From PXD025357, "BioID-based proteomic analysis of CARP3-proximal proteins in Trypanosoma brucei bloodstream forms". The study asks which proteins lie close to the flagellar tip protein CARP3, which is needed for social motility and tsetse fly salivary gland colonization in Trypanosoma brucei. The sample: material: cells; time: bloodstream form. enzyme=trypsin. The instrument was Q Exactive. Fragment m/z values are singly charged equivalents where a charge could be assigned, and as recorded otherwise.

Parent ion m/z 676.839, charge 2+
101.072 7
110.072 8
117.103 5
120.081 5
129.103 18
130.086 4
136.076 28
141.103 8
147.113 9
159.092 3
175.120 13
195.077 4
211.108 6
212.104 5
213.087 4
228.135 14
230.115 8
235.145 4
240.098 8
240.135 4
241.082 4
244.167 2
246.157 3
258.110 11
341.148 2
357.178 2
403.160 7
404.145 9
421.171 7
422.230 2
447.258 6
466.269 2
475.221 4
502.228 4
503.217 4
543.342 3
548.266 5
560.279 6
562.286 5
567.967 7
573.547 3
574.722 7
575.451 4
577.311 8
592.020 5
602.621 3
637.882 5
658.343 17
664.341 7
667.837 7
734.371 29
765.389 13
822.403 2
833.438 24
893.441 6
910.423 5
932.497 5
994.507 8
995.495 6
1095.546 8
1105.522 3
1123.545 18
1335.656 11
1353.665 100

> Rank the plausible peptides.
QEYVVGTETQAK
P(correct): 99%

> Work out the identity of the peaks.
734.371 → y7
136.076 → Y immonium
833.438 → y8
129.103 → y1-H2O
258.110 → b2
404.145 → b3-NH3
147.113 → y1
240.098 → b2-H2O
230.115 → a2
667.837 → prec-H2O++
403.160 → b3-H2O
101.072 → a1
421.171 → b3
447.258 → y4
932.497 → y9
130.086 → y1-NH3
503.217 → b4-NH3
502.228 → b4-H2O
241.082 → b2-NH3

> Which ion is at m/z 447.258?
The peak at m/z 447.258 belongs to y4, i.e. the last 4 residues (TQAK), charge 1+.

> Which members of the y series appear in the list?
y1, y4, y7, y8 and y9.

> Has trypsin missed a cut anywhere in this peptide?
None were missed.